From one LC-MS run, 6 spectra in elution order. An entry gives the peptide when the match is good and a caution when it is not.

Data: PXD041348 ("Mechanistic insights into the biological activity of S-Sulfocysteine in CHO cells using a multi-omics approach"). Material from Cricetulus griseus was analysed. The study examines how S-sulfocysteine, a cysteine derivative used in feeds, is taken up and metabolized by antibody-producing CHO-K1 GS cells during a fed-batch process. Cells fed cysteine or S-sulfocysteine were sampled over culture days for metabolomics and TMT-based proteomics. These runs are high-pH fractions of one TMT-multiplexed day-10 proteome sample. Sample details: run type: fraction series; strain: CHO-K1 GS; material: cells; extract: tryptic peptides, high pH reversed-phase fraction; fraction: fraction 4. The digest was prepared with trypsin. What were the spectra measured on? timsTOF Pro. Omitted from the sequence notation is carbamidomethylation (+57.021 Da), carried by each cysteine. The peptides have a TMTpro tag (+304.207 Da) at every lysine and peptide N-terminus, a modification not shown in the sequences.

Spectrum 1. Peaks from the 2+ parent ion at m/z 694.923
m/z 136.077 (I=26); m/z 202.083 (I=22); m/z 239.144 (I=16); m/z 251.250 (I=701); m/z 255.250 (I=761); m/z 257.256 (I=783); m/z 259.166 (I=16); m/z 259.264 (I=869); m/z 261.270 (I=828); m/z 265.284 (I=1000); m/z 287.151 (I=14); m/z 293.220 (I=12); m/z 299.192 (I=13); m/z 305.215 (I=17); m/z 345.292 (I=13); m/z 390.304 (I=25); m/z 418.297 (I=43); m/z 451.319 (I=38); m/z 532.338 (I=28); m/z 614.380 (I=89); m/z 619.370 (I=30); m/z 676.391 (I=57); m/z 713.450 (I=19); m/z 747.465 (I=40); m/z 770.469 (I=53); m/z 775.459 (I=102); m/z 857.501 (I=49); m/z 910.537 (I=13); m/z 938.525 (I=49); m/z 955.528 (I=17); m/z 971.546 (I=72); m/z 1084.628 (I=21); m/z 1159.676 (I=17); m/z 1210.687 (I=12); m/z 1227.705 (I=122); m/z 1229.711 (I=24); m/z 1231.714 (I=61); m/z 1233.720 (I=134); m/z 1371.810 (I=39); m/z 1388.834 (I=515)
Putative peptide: LNSGVYK
How sure: fairly confident, 90%
Competing matches: nothing close
Fragment annotation:
* 136.077 = immonium Y
* 305.215 = cleaved tag
* 390.304 = a(1)
* 418.297 = b(1)
* 451.319 = y(1)
* 532.338 = b(2)
* 614.380 = y(2)
* 619.370 = b(3)
* 676.391 = b(4)
* 713.450 = y(3)
* 747.465 = a(5)
* 770.469 = y(4)
* 775.459 = b(5)
* 857.501 = y(5)
* 938.525 = b(6)
* 971.546 = y(6)
* 1388.834 = p

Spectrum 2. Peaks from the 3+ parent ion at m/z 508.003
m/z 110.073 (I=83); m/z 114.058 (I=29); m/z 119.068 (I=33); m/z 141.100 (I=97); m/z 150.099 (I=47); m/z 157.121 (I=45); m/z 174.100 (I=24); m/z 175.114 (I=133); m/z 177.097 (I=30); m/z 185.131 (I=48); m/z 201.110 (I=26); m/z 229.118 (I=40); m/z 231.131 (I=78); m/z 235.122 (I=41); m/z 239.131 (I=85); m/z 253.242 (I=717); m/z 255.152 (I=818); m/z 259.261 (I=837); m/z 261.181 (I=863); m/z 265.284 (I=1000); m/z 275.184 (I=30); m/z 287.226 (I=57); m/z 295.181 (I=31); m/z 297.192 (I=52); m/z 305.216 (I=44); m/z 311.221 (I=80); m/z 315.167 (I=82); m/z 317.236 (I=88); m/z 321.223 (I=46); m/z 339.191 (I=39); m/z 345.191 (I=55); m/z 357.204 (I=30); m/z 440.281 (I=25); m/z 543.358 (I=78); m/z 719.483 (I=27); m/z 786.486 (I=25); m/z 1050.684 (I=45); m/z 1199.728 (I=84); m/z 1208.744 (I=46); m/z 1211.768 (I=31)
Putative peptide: KLEAALIR
How sure: fairly confident, 90%
Competing matches: nothing close
Fragment annotation:
* 305.216 = cleaved tag
* 543.358 = y(5)
* 1050.684 = b(4)

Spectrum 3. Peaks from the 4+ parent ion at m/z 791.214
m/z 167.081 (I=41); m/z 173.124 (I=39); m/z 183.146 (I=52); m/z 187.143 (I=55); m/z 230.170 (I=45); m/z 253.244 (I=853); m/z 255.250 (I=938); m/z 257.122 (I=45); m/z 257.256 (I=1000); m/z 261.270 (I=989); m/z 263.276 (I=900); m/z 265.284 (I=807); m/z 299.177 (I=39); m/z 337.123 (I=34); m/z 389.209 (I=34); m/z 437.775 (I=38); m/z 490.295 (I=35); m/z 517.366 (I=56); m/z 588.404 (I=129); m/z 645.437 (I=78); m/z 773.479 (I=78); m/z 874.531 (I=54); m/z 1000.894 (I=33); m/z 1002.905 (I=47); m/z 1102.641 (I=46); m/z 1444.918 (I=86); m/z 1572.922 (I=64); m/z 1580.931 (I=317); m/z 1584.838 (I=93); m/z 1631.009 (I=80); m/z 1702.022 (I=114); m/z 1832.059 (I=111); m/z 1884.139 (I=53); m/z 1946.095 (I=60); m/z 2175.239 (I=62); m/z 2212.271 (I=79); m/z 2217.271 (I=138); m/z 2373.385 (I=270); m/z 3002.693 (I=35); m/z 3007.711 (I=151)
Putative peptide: VLAGQTLDINMAGEPKPNRPK
How sure: fairly confident, 90%
Competing matches: nothing close
Fragment annotation:
* 517.366 = b(2)
* 588.404 = b(3)
* 773.479 = b(5)
* 874.531 = b(6)
* 1102.641 = b(8)
* 1444.918 = y(7)
* 1631.009 = y(9)
* 1702.022 = y(10)
* 2175.239 = y(14)

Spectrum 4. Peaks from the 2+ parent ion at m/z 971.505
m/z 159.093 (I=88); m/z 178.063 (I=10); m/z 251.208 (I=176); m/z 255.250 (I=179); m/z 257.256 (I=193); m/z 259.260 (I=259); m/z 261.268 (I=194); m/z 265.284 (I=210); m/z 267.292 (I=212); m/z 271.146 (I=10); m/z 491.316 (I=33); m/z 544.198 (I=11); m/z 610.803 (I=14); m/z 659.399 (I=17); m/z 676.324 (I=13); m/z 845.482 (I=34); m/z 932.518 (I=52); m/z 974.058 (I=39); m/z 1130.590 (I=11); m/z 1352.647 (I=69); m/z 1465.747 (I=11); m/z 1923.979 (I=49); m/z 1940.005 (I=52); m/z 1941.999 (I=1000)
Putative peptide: TWFQEYMNSK
How sure: tentative, 60%
Competing matches: another sequence or form, tentative, 40%
Fragment annotation:
* 159.093 = immonium W
* 1941.999 = p

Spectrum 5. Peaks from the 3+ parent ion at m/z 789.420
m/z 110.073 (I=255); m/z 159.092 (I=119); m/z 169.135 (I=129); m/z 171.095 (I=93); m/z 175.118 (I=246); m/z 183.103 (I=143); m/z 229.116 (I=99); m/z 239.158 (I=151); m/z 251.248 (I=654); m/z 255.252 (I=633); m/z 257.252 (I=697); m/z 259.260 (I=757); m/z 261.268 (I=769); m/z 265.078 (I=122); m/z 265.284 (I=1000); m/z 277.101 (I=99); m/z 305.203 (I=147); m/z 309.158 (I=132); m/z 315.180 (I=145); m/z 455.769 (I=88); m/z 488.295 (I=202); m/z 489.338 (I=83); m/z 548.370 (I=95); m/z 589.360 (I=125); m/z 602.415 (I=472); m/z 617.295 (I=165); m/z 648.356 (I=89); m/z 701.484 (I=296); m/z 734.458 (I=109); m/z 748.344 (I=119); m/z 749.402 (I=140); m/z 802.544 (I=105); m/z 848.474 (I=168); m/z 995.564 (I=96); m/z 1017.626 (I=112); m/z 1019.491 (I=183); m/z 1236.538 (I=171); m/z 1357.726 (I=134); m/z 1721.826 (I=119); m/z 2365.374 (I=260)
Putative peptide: ALLVTNTLGCGTLMAAGDGAR
How sure: confident, 99%
Competing matches: nothing close
Fragment annotation:
* 175.118 = y(1)
* 309.158 = y(7)^2
* 489.338 = b(2)
* 602.415 = b(3)
* 617.295 = y(7)
* 701.484 = b(4)
* 748.344 = y(8)
* 802.544 = b(5)
* 1017.626 = b(7)
* 1019.491 = y(11)
* 1236.538 = y(13)

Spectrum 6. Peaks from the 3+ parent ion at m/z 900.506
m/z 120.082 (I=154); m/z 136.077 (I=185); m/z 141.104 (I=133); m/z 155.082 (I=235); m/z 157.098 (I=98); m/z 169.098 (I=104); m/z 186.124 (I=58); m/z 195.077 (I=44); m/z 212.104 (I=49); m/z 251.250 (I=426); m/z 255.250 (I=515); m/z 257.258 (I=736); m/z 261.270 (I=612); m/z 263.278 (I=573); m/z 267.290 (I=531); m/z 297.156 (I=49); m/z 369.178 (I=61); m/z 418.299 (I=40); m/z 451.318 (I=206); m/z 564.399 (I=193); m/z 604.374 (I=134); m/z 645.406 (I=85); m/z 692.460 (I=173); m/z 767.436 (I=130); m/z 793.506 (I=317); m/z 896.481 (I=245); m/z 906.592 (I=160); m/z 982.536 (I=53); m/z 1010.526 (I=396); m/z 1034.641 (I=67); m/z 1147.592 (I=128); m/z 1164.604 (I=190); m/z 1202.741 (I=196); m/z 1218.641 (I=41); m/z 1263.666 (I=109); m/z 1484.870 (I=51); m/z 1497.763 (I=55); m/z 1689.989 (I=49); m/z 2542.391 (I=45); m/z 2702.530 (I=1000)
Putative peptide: LWYENPGVFSPAQLTQLK
How sure: confident, 99%
Competing matches: nothing close
Fragment annotation:
* 120.082 = immonium F
* 136.077 = immonium Y
* 297.156 = PAQ internal
* 418.299 = b(1)
* 451.318 = y(1)
* 564.399 = y(2)
* 604.374 = b(2)
* 692.460 = y(3)
* 767.436 = b(3)
* 793.506 = y(4)
* 896.481 = b(4)
* 906.592 = y(5)
* 1010.526 = b(5)
* 1034.641 = y(6)
* 1164.604 = b(7)
* 1202.741 = y(8)
* 1263.666 = b(8)
* 1497.763 = b(10)
* 1689.989 = y(13)